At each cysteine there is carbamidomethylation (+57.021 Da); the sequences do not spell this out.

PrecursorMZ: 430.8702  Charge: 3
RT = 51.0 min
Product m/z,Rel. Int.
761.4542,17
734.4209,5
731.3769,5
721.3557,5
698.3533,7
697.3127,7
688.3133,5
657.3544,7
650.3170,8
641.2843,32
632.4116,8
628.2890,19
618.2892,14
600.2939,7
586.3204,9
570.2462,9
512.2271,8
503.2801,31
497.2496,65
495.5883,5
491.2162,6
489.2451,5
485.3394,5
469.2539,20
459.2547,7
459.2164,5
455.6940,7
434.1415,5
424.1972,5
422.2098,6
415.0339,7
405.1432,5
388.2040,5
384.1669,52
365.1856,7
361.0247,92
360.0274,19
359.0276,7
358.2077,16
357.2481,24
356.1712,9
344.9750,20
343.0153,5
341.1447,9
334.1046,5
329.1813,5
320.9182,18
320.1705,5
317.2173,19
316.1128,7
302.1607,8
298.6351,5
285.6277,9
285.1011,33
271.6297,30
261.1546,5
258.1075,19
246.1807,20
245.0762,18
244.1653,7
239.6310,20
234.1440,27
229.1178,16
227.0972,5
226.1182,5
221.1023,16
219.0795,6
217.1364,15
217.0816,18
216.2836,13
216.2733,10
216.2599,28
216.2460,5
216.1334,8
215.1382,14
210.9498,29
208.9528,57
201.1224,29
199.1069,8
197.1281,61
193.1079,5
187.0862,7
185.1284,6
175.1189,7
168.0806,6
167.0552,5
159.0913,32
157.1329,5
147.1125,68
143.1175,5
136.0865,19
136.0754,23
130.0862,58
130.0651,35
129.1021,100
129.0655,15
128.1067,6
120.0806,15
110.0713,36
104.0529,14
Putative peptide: HM[+15.9949]VWAM[+15.9949]ADAVK
Confidence: very strong
Formula: C56H87N15O16S2
Calculated mass: 1289.5897 Da
Intensity explained: 36%
Bonds covered: 8 of 10
Measured neutral mass: 1289.589 Da
Order taken from the database: H1-M2, A7-D8
Matched peaks: 104.0529 is Imm-M, 110.0713 is Imm-H, 129.1021 is y(1)-18, 130.0862 is y(1)-17, 147.1125 is y(1), 159.0913 is Imm-W, 221.1023 is b(2)-64, 246.1807 is y(2), 258.1075 is int. ADA, 285.1011 is b(2), 285.6277 is b(4)(2+), 317.2173 is y(3), 320.1705 is b(3)-64, 334.1046 is int. M[+15.9949]AD, 356.1712 is a(3), 384.1669 is b(3), 405.1432 is int. AM[+15.9949]AD, 503.2801 is y(5), 570.2462 is b(4), 586.3204 is y(6)-64, 641.2843 is b(5), 650.3170 is y(6), 657.3544 is y(7)-64, 721.3557 is y(7)

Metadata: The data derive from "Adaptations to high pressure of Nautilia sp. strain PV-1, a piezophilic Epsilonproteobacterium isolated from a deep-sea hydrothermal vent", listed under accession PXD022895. Sample organism: Nautilia sp. PV-1. The study examines how hydrostatic pressure affects protein expression in a piezophilic, thermophilic, chemolithoautotrophic deep-sea vent bacterium. Cells were grown in a high-pressure continuous culture at high pressure (20 MPa) and low pressure, and in low-pressure batch culture, and compared by label-free spectral-counting proteomics with two biological and two technical replicates. Sample details: strain: PV-1; material: cells; genome: NZ_CP026530. Proteins were proteolysed with trypsin. Measurements were performed with Q Exactive HF as the instrument.